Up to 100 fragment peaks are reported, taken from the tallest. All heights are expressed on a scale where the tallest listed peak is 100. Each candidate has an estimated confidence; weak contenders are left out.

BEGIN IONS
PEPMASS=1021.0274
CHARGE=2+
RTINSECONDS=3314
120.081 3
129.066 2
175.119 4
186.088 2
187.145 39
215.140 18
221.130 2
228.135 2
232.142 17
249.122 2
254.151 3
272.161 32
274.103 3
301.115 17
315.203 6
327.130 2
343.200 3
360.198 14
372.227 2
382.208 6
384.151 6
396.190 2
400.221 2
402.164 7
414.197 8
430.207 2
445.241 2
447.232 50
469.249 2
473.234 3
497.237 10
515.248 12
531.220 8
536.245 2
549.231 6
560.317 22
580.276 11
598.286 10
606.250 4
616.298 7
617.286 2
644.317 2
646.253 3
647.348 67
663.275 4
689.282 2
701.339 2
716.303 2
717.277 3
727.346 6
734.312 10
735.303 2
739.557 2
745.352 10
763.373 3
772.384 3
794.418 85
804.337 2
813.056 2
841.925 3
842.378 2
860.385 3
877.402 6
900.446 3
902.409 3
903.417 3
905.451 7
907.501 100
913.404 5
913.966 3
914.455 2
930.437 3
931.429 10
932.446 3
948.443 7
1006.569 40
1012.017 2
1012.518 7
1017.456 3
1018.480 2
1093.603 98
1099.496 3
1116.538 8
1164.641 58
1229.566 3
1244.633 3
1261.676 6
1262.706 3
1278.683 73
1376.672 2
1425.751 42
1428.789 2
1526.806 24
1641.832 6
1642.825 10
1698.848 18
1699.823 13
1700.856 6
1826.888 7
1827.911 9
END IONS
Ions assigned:
175.12 y_1
232.14 y_2
360.20 y_3
447.23 y_4
560.32 y_5
647.35 y_6
794.42 y_7
907.50 y_8
1006.57 y_9
1093.60 y_10
1164.64 y_11
1278.68 y_12
1425.75 y_13
1526.81 y_14
1641.83 y_15
1698.85 y_16
913.97 y_18²⁺
215.14 b_2
272.16 b_3
343.20 b_4
400.22 b_5
515.25 b_6
616.30 b_7
877.40 b_9
948.44 b_10
430.21 y_4-NH3
905.45 y_18-NH3²⁺
254.15 b_3-H2O
382.21 b_5-H2O
497.24 b_6-H2O
598.29 b_7-H2O
745.35 b_8-H2O
860.39 b_9-NH3
930.44 b_10-H2O
1116.54 b_12-H2O
187.15 a_2
315.20 a_4
372.23 a_5
1012.02 prec-H2O²⁺
1012.52 prec-NH3²⁺
129.07 internal GA
186.09 internal NA
221.13 internal TF-CO
249.12 internal TF
274.10 internal GDT
301.12 internal GAGD
120.08 imm(F)
1642.83 y_15+i
Sequences that fit: {"TLGAGDTFNASVIFSLSQGR": "99%"}
Mods: none
Elemental formula: C89H141N25O30
Precursor error: +6.2 ppm
Explained intensity: 82%
Bonds covered: 18 of 19
From protein: Ketohexokinase (KHK, P50053)
Taxon: Homo sapiens
Observed mass: 2040.040 Da
Residues the ladder does not order: T1-L2

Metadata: Sample species: Homo sapiens. These are HCD spectra.